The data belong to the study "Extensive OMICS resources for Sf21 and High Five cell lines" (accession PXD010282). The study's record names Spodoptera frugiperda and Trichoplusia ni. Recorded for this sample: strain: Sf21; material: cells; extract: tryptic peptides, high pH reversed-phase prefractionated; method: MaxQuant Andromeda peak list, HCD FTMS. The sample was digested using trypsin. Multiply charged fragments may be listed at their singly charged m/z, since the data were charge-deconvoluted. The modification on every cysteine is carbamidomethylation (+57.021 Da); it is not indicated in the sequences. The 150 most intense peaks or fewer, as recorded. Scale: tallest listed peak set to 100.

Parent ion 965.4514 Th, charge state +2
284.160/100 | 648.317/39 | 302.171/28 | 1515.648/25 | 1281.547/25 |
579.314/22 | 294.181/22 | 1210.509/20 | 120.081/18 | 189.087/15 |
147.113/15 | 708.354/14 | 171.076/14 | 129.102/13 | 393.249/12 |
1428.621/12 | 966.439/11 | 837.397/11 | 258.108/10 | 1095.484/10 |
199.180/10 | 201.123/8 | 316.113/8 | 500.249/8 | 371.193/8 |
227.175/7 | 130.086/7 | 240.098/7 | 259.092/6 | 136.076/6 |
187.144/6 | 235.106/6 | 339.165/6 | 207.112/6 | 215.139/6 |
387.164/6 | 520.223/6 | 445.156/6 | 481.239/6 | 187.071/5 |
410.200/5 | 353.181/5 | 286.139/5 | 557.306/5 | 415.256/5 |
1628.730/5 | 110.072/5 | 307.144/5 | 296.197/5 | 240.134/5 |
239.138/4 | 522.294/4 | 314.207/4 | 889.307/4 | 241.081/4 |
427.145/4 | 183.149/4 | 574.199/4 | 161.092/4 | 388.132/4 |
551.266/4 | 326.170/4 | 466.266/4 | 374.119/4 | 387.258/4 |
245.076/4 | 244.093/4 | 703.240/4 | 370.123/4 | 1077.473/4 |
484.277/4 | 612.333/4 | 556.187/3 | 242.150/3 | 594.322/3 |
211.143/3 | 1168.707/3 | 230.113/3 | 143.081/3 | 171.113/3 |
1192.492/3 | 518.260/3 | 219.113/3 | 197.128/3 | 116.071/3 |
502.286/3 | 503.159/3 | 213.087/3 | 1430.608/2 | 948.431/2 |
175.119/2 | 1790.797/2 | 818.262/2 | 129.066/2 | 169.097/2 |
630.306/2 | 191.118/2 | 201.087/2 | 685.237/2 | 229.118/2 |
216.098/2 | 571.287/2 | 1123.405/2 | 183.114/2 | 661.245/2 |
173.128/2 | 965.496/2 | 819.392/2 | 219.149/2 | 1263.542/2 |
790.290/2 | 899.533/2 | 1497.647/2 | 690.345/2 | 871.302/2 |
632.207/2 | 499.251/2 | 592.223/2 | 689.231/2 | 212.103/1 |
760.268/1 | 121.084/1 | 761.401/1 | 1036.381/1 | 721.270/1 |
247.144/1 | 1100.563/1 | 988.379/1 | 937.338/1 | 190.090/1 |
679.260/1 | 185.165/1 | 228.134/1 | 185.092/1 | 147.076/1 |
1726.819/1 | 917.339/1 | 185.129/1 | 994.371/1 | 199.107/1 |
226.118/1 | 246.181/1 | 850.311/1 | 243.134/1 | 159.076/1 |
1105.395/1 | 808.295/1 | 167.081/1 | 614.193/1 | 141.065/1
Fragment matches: 120.08 imm(F), 121.08 imm(F) isotope, 129.10 y1-H2O, 130.09 y1-NH3, 147.11 y1, 159.08 internal AD-CO, 161.09 a2, 171.08 b2-H2O, 173.13 internal LS-CO, 183.11 internal LS-H2O, 187.07 internal AD, 187.14 internal TL-CO, 189.09 b2, 190.09 b2 isotope, 191.12 internal FA-CO, 197.13 internal TL-H2O, 199.18 internal LL-CO, 201.12 internal LS, 207.11 internal SF-CO, 215.14 internal TL, 219.11 internal FA, 219.15 internal VF-CO, 227.18 internal LL, 229.12 internal EV, 235.11 internal SF, 241.08 internal EE-H2O, 245.08 internal DE, 247.14 internal VF, 259.09 internal EE, 284.16 b3-H2O, 286.14 internal GEV, 294.18 y2, 296.20 internal LLS-H2O, 302.17 b3, 314.21 internal LLS, 316.11 internal ADE, 370.12 internal EEE-H2O, 374.12 internal DEE, 387.26 a4, 388.13 internal EEE, 393.25 y3, 415.26 b4, 445.16 internal ADEE, 484.28 b5-H2O, 502.29 b5, 503.16 internal DEEE, 522.29 y4, 579.31 y5, 690.35 y6-H2O, 708.35 y6, 819.39 y7-H2O, 837.40 y7, 948.43 y8-H2O, 1077.47 y9-H2O, 1095.48 y9, 1192.49 y10-H2O, 1210.51 y10, 1263.54 y11-H2O, 1281.55 y11, 1428.62 y12, 1497.65 y13-H2O, 1515.65 y13, 1628.73 y14
Interpretation: STLLSFADEEEEGEVFK (almost certain, 99%)
Modified residues: none
Elemental formula: C85H128N18O33
Theoretical neutral mass: 1928.8891 Da
Bond coverage: 14 of 16
Precursor neutral mass: 1928.888 Da
Residues the ladder does not order: S1-T2